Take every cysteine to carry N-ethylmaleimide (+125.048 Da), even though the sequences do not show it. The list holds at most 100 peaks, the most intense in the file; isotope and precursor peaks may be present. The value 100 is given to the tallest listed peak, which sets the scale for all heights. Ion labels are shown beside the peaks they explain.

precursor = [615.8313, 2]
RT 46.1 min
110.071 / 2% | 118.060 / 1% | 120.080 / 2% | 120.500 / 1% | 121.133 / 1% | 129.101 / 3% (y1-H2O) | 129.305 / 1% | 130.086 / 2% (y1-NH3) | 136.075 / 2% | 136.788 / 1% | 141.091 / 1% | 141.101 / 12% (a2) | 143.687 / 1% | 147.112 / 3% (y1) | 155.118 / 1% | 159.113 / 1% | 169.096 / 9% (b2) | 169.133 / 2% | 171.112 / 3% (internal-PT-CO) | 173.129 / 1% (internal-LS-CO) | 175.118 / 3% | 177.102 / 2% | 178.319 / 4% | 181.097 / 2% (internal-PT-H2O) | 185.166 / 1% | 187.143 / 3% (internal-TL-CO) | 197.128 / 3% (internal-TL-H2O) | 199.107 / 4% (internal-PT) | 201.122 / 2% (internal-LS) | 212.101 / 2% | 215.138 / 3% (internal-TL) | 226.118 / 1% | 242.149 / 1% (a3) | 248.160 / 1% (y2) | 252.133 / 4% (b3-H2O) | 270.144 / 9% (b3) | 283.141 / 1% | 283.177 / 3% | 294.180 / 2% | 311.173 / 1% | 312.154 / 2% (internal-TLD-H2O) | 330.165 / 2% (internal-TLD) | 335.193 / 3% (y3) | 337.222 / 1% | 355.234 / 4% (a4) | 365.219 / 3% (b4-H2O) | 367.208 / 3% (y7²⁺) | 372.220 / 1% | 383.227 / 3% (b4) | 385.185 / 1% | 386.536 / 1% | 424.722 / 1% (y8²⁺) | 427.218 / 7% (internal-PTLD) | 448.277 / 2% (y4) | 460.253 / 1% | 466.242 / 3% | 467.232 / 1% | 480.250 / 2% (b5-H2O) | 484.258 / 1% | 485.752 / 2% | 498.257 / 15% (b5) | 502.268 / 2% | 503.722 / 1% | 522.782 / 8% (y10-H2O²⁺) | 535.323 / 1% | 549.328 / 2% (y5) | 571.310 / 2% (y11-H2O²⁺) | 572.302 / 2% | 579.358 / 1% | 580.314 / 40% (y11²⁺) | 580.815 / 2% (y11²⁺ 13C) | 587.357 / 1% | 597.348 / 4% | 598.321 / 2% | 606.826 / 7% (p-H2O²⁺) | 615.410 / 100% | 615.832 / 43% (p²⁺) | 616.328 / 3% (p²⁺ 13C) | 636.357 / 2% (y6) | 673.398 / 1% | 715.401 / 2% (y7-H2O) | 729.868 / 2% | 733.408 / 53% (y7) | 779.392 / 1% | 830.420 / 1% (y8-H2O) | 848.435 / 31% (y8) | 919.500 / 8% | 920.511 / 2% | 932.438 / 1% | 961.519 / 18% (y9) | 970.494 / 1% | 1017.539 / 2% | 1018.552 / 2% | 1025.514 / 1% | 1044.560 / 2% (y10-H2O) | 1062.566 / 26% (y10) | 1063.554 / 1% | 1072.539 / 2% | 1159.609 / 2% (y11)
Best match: APTLDPSTLSTK
Match confidence: 0.99
Precursor error: -1.9 ppm
Share of listed intensity explained: 65%
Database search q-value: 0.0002
Protein match: NAD(P)-binding domain-containing protein (FGENESH: predicted gene_3.93, A0A0K3CF23)

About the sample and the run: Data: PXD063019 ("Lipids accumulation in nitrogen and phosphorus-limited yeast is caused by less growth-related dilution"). The study covers Yarrowia lipolytica and Rhodotorula toruloides. Sample conditions: strain: IFO0880; material: cells; method: label-free data-dependent acquisition, Orbitrap Fusion Lumos. Proteins were cut into peptides with trypsin. Fragmentation by HCD.